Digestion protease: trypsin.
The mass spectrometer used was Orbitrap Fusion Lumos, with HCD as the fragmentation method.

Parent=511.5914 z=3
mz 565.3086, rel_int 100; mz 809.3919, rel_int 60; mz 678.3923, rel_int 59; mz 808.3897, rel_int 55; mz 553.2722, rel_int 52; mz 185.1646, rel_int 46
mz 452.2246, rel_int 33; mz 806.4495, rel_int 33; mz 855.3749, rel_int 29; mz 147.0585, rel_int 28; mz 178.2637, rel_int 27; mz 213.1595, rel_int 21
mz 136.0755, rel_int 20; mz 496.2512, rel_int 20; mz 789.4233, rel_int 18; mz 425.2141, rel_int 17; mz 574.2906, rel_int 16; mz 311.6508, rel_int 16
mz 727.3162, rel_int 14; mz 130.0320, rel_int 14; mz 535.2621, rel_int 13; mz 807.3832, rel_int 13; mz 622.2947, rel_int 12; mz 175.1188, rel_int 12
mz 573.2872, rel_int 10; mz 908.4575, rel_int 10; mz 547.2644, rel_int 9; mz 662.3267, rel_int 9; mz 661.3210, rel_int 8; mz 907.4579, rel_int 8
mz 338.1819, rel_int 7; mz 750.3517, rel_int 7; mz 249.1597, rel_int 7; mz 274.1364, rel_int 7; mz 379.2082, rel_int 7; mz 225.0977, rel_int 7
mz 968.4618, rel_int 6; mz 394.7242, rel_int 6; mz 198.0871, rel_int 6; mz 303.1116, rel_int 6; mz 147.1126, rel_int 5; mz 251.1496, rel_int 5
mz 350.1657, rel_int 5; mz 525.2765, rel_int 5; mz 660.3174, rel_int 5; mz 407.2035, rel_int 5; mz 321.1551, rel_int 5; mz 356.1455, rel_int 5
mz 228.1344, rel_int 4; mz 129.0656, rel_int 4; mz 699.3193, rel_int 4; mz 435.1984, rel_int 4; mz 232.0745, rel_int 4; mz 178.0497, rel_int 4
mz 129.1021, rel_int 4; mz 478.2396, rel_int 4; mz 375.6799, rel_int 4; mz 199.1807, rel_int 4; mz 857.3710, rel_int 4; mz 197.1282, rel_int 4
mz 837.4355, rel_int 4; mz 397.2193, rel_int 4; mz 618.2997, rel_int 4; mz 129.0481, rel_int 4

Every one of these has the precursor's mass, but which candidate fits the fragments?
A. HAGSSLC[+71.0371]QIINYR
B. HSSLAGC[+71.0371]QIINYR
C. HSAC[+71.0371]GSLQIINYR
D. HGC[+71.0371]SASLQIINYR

HSSLAGC[+71.0371]QIINYR, option B. Matched b and y ion counts: 10 for A, 13 for B, 10 for C and 9 for D.

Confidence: very likely
What each peak is:
* 129.07 = internal-AG
* 136.08 = Y immonium
* 175.12 = y1
* 225.10 = b2
* 228.13 = internal-IN
* 232.07 = internal-GC[+71.0371]
* 303.11 = internal-C[+71.0371]Q
* 321.16 = y2-NH3
* 338.18 = y2
* 397.22 = a4
* 407.20 = b4-H2O
* 425.21 = b4
* 435.20 = y3-NH3
* 452.22 = y3
* 478.24 = b5-H2O
* 496.25 = b5
* 525.28 = a6
* 535.26 = b6-H2O
* 553.27 = b6
* 565.31 = y4
* 678.39 = y5
* 699.32 = a7
* 727.32 = b7
* 789.42 = y6-NH3
* 806.45 = y6
* 855.37 = b8
* 968.46 = b9